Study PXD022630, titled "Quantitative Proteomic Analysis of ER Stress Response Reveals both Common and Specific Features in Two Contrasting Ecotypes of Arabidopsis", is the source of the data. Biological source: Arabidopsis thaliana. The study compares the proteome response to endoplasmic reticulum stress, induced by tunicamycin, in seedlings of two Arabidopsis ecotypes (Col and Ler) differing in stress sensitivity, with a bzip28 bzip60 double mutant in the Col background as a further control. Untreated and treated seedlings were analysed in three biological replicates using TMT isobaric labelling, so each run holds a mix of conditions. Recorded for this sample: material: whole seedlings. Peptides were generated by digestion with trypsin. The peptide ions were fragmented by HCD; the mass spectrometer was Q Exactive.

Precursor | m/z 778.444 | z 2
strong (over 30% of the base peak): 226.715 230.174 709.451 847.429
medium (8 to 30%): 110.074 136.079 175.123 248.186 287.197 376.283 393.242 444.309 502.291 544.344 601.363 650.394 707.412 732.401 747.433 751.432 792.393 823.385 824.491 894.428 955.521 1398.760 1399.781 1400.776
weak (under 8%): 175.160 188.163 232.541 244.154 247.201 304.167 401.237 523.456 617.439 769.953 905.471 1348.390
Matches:
1) (tmt)-GNTVMN(deam)GYLK(tmt) (0.99)
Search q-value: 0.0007; Observed mass: 1554.873 Da; Order not fixed by the main ion series: G7-L9
Peak assignments: {"376.283": "y1", "709.451": "y4", "824.491": "y5", "955.521": "y6", "287.197": "b1", "401.237": "b2", "502.291": "b3", "601.363": "b4", "732.401": "b5", "847.429": "b6", "136.079": "imm(Y)", "230.174": "whole tag"}